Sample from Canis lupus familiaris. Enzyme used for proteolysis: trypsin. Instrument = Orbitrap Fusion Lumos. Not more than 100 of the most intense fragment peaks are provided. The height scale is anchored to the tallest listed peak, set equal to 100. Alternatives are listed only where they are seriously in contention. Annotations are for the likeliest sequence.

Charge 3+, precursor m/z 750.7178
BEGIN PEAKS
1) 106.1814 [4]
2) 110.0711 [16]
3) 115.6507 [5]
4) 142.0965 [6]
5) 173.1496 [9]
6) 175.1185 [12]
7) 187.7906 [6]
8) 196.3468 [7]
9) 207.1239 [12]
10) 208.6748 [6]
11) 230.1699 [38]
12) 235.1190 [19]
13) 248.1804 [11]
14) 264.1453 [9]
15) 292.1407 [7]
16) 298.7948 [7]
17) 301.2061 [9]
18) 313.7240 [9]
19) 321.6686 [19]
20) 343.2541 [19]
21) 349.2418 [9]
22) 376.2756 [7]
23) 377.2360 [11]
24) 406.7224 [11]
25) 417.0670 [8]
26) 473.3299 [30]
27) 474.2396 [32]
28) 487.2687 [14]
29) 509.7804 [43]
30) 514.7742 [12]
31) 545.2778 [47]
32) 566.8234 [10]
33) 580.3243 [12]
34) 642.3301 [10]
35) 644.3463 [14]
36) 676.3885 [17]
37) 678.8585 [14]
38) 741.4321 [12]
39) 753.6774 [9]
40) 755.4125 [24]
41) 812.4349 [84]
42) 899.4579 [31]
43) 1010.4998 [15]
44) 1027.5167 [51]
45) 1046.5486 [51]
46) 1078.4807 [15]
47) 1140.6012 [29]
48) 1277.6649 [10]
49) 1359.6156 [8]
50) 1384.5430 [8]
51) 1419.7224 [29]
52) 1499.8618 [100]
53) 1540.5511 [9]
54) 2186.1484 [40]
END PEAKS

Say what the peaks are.
y1 +R 175.1185, b2 +[+229.1629]-ED 474.2396, b3 +A 545.2778, b4 +P 642.3301, b5 +I 755.4125, b6 +G 812.4349, b8 +PH 1046.5486, b9²⁺ +L 580.3243, b10²⁺ +Q 644.3463, y8-CH4SO 899.4579, y9-CH4SO 1027.5167, y10-CH4SO 1140.6012, y11-CH4SO 1277.6649, b8-H2O²⁺ 514.7742, b11-H2O²⁺ 678.8585, int GPH 292.1407, imm H 110.0711, tag ion 230.1699

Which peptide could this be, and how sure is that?
  [+229.1629]-EDAPIGPHLQSM[+15.9949]PSEQIR [99%]

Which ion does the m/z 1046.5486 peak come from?
What appears at m/z 1046.5486 is b8, namely the first 8 residues (EDAPIGPH), charge 1+.